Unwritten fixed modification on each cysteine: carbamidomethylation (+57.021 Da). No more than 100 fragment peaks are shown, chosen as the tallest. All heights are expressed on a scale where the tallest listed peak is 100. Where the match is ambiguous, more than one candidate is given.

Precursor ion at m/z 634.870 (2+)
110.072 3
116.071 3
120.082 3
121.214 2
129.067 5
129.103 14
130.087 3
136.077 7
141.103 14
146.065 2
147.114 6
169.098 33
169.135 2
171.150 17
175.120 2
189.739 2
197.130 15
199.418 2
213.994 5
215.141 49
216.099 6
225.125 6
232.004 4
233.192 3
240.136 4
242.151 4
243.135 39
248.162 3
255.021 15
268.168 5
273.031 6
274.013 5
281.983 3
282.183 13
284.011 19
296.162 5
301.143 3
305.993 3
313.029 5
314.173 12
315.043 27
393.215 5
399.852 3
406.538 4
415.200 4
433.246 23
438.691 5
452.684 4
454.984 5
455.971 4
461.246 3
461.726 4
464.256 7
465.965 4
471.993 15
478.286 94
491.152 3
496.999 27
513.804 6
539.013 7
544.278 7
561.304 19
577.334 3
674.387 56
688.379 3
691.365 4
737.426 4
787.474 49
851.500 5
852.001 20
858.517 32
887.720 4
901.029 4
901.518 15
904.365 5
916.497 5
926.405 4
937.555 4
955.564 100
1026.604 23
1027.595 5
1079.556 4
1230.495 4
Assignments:
955.564: y9
478.286: y9 2+
674.387: y6
787.474: y7
215.141: a2
243.135: b2
169.098: int. AP
858.517: y8
433.246: y4
1026.604: y10
561.304: y5
141.103: int. AP-CO
129.103: y1-H2O
282.183: int. LAP
314.173: b3
464.256: b5-H2O
544.278: y5-NH3
513.804: y10 2+
147.114: y1
225.125: b2-H2O
393.215: b4-H2O
296.162: b3-H2O
240.136: int. APA
242.151: int. LQ
937.555: y9-H2O
415.200: int. QGQT
248.162: y2
130.087: y1-NH3
577.334: b6-H2O
Peptide call: Q(+0.98)LAPAILQGQTK - 99%
Modifications: deamidation on Q1 | Matched intensity: 65% | Protein: CDK5 regulatory subunit-associated protein 3 (CDK5RAP3, Q96JB5) | Species: Homo sapiens | Precursor neutral mass: 1267.725 Da | Residues whose order the peaks leave open: Q1-L2, G9-Q10

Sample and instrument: This sample is of Homo sapiens origin. The data were collected using HCD fragmentation.